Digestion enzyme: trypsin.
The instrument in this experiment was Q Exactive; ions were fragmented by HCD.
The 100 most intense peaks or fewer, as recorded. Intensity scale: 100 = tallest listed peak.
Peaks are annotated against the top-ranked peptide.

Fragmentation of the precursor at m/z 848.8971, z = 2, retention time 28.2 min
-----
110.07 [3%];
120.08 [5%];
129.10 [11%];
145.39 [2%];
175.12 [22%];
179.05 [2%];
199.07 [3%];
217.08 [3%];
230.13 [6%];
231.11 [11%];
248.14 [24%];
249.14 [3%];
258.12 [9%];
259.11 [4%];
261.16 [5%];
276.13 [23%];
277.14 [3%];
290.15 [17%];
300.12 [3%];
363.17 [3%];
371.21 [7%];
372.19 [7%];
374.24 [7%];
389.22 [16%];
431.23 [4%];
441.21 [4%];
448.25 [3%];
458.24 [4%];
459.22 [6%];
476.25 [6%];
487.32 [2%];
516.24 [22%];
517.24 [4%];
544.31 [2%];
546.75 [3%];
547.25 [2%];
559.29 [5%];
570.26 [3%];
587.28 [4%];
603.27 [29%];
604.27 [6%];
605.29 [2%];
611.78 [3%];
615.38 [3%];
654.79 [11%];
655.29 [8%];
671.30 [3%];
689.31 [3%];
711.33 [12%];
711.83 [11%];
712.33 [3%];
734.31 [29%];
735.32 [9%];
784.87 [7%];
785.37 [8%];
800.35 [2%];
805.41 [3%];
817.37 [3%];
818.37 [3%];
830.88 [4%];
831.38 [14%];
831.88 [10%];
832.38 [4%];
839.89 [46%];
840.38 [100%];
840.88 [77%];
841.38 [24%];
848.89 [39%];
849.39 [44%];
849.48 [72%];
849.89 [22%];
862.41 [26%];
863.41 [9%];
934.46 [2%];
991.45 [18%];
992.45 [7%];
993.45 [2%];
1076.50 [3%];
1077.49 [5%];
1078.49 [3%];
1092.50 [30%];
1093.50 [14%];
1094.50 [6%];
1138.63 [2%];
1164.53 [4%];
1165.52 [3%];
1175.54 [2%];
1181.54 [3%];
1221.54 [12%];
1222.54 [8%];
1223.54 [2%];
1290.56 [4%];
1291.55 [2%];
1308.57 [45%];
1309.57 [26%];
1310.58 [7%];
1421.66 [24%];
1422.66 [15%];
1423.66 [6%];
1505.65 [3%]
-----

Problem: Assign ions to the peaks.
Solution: 175.12 (y1 +R) | 290.15 (y2 +D) | 516.24 (y4 +PE) | 603.27 (y5 +S) | 734.31 (y6 +M) | 862.41 (y7 +K) | 991.45 (y8 +E) | 1092.50 (y9 +T) | 546.75 (y9^2+) | 1221.54 (y10 +E) | 1308.57 (y11 +S) | 654.79 (y11^2+) | 1421.66 (y12 +L) | 711.33 (y12^2+) | 784.87 (y13^2+ +F) | 276.13 (b2 +QF) | 389.22 (b3 +L) | 476.25 (b4 +S) | 605.29 (b5 +E) | 1181.54 (b10) | 1290.56 (y11-18) | 258.12 (b2-18) | 259.11 (b2-17) | 371.21 (b3-18) | 372.19 (b3-17) | 458.24 (b4-18) | 459.22 (b4-17) | 587.28 (b5-18) | 689.31 (b6-17) | 817.37 (b7-18) | 1076.50 (b9-18) | 1077.49 (b9-17) | 1164.53 (b10-17) | 1505.65 (b13-17) | 248.14 (a2) | 448.25 (a4) | 839.89 (parent-18^2+) | 840.38 (parent-17^2+) | 848.89 (parent^2+) | 199.07 (internal-SE-18) | 217.08 (internal-SE) | 120.08 (imm. F) | 249.14 (a2 M+1) | 277.14 (b2 M+1) | 517.24 (y4 M+1) | 547.25 (y9^2+ M+1) | 604.27 (y5 M+1) | 655.29 (y11^2+ M+1) | 711.83 (y12^2+ M+1) | 712.33 (y12^2+ M+2) | 735.32 (y6 M+1) | 785.37 (y13^2+ M+1) | 818.37 (b7-18 M+1) | 840.88 (parent-17^2+ M+1) | 841.38 (parent-17^2+ M+2) | 849.39 (parent^2+ M+1) | 849.89 (parent^2+ M+2) | 863.41 (y7 M+1) | 992.45 (y8 M+1) | 993.45 (y8 M+2) | 1078.49 (b9-17 M+1) | 1093.50 (y9 M+1) | 1094.50 (y9 M+2) | 1222.54 (y10 M+1) | 1223.54 (y10 M+2) | 1291.55 (y11-18 M+1) | 1309.57 (y11 M+1) | 1310.58 (y11 M+2) | 1422.66 (y12 M+1) | 1423.66 (y12 M+2)

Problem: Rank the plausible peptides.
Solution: QFLSETEKMSPEDR
Conf.: almost certain, 99%

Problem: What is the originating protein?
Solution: Ubiquitin carboxyl-terminal hydrolase isozyme L1 (UCHL1, P09936), residues 116 to 129.

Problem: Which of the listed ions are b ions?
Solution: b2, b3, b4, b5 and b10.

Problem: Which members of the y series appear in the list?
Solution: y1, y2, y4, y5, y6, y7, y8, y9, y10, y11, y12 and y13.